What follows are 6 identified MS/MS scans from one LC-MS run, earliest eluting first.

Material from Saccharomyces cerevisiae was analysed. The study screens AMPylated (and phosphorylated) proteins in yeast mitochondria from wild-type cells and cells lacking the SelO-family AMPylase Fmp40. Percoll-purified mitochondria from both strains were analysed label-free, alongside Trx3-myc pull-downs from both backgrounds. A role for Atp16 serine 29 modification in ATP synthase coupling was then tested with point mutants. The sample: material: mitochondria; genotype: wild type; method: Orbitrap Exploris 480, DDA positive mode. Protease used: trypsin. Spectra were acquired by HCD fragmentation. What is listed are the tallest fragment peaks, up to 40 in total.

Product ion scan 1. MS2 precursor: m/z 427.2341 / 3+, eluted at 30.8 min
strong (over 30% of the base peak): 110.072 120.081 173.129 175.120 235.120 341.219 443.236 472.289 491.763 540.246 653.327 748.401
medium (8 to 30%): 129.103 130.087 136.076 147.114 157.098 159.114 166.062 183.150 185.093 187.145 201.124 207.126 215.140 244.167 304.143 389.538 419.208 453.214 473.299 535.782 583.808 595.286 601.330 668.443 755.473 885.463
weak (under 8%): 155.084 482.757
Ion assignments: y1 +R = 175.120; y4 +PTV = 472.289; y5 +E = 601.330; y6 +F = 748.401; y7 +H = 885.463; y7++ = 443.236; y8++ +P = 491.763; y10++ +PS = 583.808; y10+++ = 389.538; y8-H2O++ = 482.757; a2 = 183.150; internal-PSPH = 419.208; immonium H = 110.072; immonium F = 120.081
Matches:
  LPSPHFEPTVR (99%)
Chemical formula: C59H90N16O16
Mass error: +6.6 ppm
Matched intensity: 43%

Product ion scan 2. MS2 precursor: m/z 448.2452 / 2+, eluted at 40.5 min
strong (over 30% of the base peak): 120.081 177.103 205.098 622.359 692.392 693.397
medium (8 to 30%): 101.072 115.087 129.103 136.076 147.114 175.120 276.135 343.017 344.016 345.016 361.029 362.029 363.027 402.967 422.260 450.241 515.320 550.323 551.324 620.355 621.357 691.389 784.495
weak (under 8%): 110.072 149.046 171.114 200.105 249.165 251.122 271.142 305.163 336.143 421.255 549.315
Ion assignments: y1 +R = 175.120; y3 +VF = 421.255; y4 +Q = 549.315; y5 +A = 620.355; y6 +A = 691.389; b2 +GF = 205.098; b3 +A = 276.135; y2-NH3 = 305.163; a2 = 177.103; internal-AAQ = 271.142; immonium Q = 101.072; immonium F = 120.081
Matches:
  GFAAQVFR (99%)
Chemical formula: C42H62N12O10
Mass error: +5.2 ppm
Matched intensity: 41%

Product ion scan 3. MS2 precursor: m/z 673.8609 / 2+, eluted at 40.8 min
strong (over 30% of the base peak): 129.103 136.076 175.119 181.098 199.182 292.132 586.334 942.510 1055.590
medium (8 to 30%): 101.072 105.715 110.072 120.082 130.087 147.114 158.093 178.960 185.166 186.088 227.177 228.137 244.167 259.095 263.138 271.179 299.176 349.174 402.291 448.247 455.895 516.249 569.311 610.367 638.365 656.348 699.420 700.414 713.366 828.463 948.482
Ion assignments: y1 +R = 175.119; y5 = 586.334; y6 +L = 699.420; y7 +E = 828.463; y8 +N = 942.510; y9 +L = 1055.590; b2 +YQ = 292.132; y1-NH3 = 158.093; y5-NH3 = 569.311; internal-LN = 228.137; immonium Q = 101.072; immonium Y = 136.076
Matches:
  YQLNELPQSVR (99%)
Chemical formula: C59H95N17O19
Mass error: +6.1 ppm
Matched intensity: 52%

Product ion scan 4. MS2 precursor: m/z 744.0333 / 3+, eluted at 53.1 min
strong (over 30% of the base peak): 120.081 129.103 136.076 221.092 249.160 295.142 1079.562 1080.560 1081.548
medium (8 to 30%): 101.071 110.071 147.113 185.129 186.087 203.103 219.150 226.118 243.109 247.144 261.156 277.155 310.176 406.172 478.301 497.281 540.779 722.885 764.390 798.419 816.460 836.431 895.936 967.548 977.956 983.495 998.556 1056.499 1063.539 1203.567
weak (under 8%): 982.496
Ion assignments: y1 +K = 147.113; y2 +Y = 310.176; y8 = 982.496; y15++ = 895.936; b2 +LY = 277.155; y1-H2O = 129.103; a2 = 249.160; immonium H = 110.071; immonium Y = 136.076; y8 isotope = 983.495
Matches:
  LYYAVKDHEEELIDAMYK (90%)
Chemical formula: C102H152N22O32S
Mass error: +5.2 ppm
Matched intensity: 33%

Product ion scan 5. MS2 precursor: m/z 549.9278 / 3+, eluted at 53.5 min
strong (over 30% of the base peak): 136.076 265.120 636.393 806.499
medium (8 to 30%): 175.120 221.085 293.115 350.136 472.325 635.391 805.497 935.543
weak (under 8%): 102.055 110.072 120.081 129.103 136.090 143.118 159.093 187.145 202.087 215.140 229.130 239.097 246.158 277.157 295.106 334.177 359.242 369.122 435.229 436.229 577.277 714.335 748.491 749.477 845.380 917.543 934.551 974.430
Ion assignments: y1 +R = 175.120; y4 +EWS = 577.277; y5 +H = 714.335; y6 +M = 845.380; y7 +E = 974.430; immonium E = 102.055; immonium H = 110.072; immonium W = 159.093
Matches:
  NTMTLLEMHEWSR (90%)
Chemical formula: C70H110N20O22S2
Mass error: +4.3 ppm
Matched intensity: 7%
Apparently also in the isolation window: YEGIYLIAR [z=2] - y2 = 246.158; b2 = 293.115; b3 = 350.136; y3 = 359.242; y4 = 472.325; y5 = 635.391; y7 = 805.497

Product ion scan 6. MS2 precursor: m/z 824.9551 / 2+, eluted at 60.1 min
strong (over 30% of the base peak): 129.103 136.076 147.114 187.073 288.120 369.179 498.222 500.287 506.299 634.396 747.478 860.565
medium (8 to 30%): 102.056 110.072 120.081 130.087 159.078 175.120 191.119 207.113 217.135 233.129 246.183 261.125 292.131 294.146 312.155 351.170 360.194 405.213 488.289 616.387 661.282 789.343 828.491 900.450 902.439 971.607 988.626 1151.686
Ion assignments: y1 +K = 147.114; y2 +V = 246.183; y4 +PY = 506.299; y5 +K = 634.396; y6 +L = 747.478; y7 +L = 860.565; y8 +Q = 988.626; y9 +Y = 1151.686; b3 +[Gln->pyro-Glu]-QVT = 312.155; b4 +G = 369.179; b5 +E = 498.222; b6 +Y = 661.282; b7 +Q = 789.343; b8 +L = 902.439; y1-H2O = 129.103; y1-NH3 = 130.087; y4-H2O = 488.289; y8-NH3 = 971.607; b3-H2O = 294.146; b4-H2O = 351.170; internal-TG = 159.078; internal-GE = 187.073; internal-PY-CO = 233.129; internal-PY = 261.125; internal-TGE = 288.120; internal-YQ = 292.131; internal-PYV = 360.194; internal-YQL = 405.213; immonium E = 102.056; immonium Y = 136.076
Matches:
  [Gln->pyro-Glu]-QVTGEYQLLKPYVK (99%)
Chemical formula: C78H121N17O22
Mass error: +5.1 ppm
Matched intensity: 83%